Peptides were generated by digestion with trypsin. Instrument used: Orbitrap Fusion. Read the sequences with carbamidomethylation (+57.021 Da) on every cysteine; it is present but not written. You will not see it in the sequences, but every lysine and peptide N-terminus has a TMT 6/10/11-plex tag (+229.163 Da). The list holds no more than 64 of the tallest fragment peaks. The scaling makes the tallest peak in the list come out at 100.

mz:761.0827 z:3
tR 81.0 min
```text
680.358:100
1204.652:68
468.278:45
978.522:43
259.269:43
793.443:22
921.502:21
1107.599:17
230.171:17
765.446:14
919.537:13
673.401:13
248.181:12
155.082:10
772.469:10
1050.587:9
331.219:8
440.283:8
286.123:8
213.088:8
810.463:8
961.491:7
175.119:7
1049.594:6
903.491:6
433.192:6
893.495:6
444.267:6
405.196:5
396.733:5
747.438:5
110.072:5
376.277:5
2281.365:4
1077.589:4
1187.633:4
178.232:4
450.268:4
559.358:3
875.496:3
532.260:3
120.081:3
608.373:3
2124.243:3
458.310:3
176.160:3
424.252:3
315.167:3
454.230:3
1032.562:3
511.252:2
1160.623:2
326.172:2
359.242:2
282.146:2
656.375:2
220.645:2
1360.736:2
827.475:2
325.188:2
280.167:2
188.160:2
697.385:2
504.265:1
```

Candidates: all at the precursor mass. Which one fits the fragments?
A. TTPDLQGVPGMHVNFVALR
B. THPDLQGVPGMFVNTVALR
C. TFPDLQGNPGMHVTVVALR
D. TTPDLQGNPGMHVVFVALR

Answer: B (THPDLQGVPGMFVNTVALR).

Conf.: confident
Peak labels:
110.072 → imm. H
120.081 → imm. F
155.082 → internal PG
175.119 → y(1)
213.088 → internal PD
230.171 → whole tag
286.123 → internal PGM
315.167 → internal VNT
326.172 → internal PDL
331.219 → b(1)
359.242 → y(3)
433.192 → internal PGMF
440.283 → a(2)
450.268 → b(2)-18
454.230 → internal PDLQ
458.310 → y(4)
468.278 → b(2)
511.252 → internal PDLQG
532.260 → internal PGMFV
559.358 → y(5)
656.375 → y(6)-17
673.401 → y(6)
680.358 → b(4)
765.446 → a(5)
772.469 → y(7)
793.443 → b(5)
903.491 → b(6)-18
919.537 → y(8)
921.502 → b(6)
961.491 → b(7)-17
978.522 → b(7)
1032.562 → y(9)-18
1049.594 → a(8)
1050.587 → y(9)
1077.589 → b(8)
1107.599 → y(10)
1187.633 → y(11)-17
1204.652 → y(11)
1360.736 → y(13)